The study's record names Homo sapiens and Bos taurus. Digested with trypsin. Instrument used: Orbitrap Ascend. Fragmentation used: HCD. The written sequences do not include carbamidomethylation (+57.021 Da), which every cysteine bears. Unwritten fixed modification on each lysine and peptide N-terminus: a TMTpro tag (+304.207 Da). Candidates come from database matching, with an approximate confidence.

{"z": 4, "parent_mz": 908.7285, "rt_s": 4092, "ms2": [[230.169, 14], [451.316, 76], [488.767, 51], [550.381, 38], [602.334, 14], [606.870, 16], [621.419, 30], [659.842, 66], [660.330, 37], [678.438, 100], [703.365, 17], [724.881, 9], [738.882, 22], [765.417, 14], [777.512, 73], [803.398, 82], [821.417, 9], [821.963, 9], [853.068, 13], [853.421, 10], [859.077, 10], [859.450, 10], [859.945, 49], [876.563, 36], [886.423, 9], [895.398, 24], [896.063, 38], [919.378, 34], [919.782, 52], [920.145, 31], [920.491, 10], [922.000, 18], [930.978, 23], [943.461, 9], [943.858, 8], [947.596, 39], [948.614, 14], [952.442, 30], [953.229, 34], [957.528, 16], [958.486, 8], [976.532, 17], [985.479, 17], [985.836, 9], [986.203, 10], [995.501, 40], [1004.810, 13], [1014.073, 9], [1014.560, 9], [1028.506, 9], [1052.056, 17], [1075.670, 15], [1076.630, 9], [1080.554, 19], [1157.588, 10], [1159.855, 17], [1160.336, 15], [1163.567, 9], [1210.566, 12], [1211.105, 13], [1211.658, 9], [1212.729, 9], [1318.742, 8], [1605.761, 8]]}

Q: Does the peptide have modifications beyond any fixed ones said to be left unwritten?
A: No, none.

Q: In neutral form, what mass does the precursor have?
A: 3630.885 Da, i.e. (m/z − 1.00728) × 4.

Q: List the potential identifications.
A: RLEASDGGLDSAELAAELGMEHQAVVGAVK, firm

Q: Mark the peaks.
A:
| m/z | ion |
|---|---|
| 678.44 | y4 |
| 803.40 | b13++ |
| 451.32 | y1 |
| 777.51 | y5 |
| 659.84 | b10++ |
| 488.77 | b6++ |
| 859.95 | b14++ |
| 995.50 | b17++ |
| 550.38 | y2 |
| 621.42 | y3 |
| 930.98 | b16++ |
| 738.88 | b12++ |
| 1080.55 | b19++ |
| 922.00 | y15++ |
| 985.48 | b26+++ |
| 1052.06 | b18++ |
| 703.37 | b11++ |
| 976.53 | b6 |
| 957.53 | y16++ |
| 606.87 | y9++ |
| 1075.67 | y8 |
| 602.33 | b9++ |
| 765.42 | y12++ |
| 1014.07 | y17++ |
| 1212.73 | y9 |
| 821.96 | y13++ |

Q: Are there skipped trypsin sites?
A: 1 skipped, after R1.